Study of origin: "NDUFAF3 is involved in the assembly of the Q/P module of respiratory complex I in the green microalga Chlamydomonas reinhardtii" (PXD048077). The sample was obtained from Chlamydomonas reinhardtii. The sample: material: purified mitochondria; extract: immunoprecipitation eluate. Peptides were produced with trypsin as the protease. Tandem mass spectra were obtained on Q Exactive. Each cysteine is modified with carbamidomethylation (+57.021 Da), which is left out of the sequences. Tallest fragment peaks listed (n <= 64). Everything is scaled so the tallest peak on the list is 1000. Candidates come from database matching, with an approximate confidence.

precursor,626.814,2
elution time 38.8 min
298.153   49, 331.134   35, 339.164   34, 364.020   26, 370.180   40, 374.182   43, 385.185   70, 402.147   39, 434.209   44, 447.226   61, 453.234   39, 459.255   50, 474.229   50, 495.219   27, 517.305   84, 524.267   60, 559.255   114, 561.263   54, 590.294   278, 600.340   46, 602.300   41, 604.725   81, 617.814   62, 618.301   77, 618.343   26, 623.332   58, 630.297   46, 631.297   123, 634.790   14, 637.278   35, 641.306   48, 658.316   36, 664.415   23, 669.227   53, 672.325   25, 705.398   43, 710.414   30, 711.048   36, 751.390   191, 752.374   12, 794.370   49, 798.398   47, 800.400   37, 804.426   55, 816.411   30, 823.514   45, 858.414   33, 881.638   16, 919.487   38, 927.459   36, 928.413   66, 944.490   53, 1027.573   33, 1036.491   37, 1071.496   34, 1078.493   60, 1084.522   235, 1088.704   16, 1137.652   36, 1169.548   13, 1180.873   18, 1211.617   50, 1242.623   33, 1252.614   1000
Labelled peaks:
298.153  b3-H2O
453.234  y3
524.267  y4
559.255  b6
602.300  a7
617.814  precursor-H2O(2+)
618.301  precursor-NH3(2+)
623.332  y5
630.297  b7
751.390  y7
800.400  b9
1078.493  b11
1084.522  y10
1252.614  precursor
Possible identities: {"APFGEGAVAFMR": "99%"}
Modifications: none
Theoretical neutral mass: 1251.6070 Da
Explained intensity: 47%
From protein: Mitochondrial proton/calcium exchanger protein (CHLRE_15g639150v5, A0A2K3CWS2)
Position in protein: 435-446